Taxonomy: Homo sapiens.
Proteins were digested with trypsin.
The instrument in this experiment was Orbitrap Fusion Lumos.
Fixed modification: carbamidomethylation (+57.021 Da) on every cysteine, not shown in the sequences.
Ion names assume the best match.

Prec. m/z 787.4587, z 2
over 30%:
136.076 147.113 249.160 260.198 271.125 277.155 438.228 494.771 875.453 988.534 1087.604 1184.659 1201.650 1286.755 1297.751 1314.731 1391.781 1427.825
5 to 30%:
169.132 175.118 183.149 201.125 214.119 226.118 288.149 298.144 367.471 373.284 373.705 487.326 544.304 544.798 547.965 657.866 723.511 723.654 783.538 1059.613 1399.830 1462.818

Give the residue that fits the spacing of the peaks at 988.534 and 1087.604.
With a residue mass of 99.068, valine (V) matches the gap of 99.070.

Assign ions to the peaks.
ion	m/z
y(1) +K	147.113
y(2) +L	260.198
y(3) +L	373.284
y(4) +N	487.326
y(11)	1286.755
b(2) +MR	288.149
b(6)²⁺	373.705
b(7) +E	875.453
b(7)²⁺	438.228
b(8) +I	988.534
b(8)²⁺	494.771
b(9) +V	1087.604
b(9)²⁺	544.304
b(10) +N	1201.650
b(11) +L	1314.731
b(11)²⁺	657.866
b(12) +L	1427.825
b(2)-NH3	271.125
a(9)	1059.613
a(12)	1399.830
int. VN	214.119

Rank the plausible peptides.
1) MRPTFLEIVNLLK (99%)

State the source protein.
Insulin receptor (INSR, P06213), residues 1279 to 1291.

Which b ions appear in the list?
b2, b6, b7, b8, b9, b10, b11 and b12.

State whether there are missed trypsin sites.
None.